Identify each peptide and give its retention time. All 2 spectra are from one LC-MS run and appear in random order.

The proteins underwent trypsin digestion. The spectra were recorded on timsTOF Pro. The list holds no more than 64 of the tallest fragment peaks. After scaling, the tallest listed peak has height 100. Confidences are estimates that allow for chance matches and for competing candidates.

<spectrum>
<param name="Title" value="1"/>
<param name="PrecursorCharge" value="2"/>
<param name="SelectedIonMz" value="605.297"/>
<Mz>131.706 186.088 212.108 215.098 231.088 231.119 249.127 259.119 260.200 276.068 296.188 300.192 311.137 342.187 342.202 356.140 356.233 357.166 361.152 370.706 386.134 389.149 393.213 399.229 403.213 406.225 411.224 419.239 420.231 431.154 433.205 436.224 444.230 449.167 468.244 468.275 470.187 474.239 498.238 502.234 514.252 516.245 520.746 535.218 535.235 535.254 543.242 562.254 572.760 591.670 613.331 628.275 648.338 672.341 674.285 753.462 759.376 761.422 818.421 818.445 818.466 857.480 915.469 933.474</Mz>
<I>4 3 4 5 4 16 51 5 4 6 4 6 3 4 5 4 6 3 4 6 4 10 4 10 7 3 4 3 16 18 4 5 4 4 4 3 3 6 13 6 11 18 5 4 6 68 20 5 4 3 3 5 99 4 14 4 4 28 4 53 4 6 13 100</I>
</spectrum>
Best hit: EFN(+0.98)GLLDC(+57.02)LK
Probability: 99%
Assigned peaks: 260.200 [y2+]; 420.231 [y3+]; 535.254 [y4+]; 648.338 [y5+]; 761.422 [y6+]; 818.445 [y7+]; 933.474 [y8+]; 449.167 [b4+]; 562.254 [b5+]; 915.469 [y8-H2O+]; 431.154 [b4-H2O+]; 249.127 [a2+]; 342.202 [int. LLD]; 389.149 [int. LDC(+57.02)]; 433.205 [int. FN(+0.98)GL]; 502.234 [int. LLDC(+57.02)]
Retention time: 27.9 min

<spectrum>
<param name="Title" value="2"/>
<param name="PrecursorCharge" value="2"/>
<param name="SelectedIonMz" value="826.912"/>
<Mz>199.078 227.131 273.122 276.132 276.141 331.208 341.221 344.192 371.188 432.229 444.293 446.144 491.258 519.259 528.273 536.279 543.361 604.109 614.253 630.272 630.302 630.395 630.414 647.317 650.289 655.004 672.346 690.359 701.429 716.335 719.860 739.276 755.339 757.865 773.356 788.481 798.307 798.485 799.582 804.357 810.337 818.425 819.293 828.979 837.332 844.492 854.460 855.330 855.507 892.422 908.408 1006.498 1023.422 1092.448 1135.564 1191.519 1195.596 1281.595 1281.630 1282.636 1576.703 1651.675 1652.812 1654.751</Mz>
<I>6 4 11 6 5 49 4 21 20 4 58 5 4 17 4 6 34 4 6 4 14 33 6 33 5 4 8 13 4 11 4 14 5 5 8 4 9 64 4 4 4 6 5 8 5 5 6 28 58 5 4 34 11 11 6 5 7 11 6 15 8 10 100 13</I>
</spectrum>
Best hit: SQGVFQC(+47.98)GPASVIGVR
Probability: 90%
Assigned peaks: 331.208 [y3+]; 444.293 [y4+]; 543.361 [y5+]; 630.395 [y6+]; 701.429 [y7+]; 798.485 [y8+]; 855.507 [y9+]; 1006.498 [y10+]; 1281.630 [y12+]; 273.122 [b3+]; 519.259 [b5+]; 647.317 [b6+]; 798.307 [b7+]; 855.330 [b8+]; 1023.422 [b10+]; 1092.448 [b11-H2O+]; 1191.519 [b12-H2O+]; 491.258 [a5+]; 1652.812 [precursor+]; 276.132 [int. FQ]
Retention time: 28.4 min